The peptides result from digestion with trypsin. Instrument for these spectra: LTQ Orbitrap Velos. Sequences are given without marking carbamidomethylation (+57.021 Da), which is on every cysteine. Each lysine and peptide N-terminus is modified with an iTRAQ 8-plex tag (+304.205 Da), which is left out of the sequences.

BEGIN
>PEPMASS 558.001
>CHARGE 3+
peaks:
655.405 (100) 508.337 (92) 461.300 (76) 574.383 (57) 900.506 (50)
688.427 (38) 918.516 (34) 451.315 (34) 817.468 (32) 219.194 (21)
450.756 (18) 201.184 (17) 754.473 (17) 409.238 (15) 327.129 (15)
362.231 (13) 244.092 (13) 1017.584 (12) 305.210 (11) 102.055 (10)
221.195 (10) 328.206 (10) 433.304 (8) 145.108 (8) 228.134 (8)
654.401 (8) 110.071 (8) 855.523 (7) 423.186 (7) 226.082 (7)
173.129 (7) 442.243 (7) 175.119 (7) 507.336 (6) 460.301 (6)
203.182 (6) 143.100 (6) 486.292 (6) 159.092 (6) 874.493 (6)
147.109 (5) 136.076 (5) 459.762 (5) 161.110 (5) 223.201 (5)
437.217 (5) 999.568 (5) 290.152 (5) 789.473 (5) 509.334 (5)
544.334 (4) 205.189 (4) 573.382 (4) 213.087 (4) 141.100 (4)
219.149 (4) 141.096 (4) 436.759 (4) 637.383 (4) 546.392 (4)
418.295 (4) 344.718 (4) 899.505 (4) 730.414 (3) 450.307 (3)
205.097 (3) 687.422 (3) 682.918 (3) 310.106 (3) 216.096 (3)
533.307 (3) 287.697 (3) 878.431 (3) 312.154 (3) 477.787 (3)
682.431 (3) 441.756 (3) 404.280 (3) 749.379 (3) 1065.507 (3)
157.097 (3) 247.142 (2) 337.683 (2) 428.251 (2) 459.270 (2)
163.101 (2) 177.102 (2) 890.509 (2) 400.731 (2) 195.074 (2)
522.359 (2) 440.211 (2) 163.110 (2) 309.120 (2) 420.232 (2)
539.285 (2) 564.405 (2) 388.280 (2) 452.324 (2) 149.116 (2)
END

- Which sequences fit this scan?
  GVINETVFGK (0.99)

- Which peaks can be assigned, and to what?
  451.315 y1 +K; 508.337 y2 +G; 655.405 y3 +F; 328.206 y3^2+; 754.473 y4 +V; 855.523 y5 +T; 362.231 b1 +G; 461.300 b2 +V; 574.383 b3 +I; 688.427 b4 +N; 817.468 b5 +E; 918.516 b6 +T; 1017.584 b7 +V; 900.506 b6-18; 999.568 b7-18; 433.304 a2; 546.392 a3; 789.473 a5; 177.102 internal-FG-28; 205.097 internal-FG; 216.096 internal-NE-28; 219.149 internal-VF-28; 226.082 internal-NE-18; 228.134 internal-IN; 244.092 internal-NE; 247.142 internal-VF; 102.055 E immonium; 305.210 cleaved tag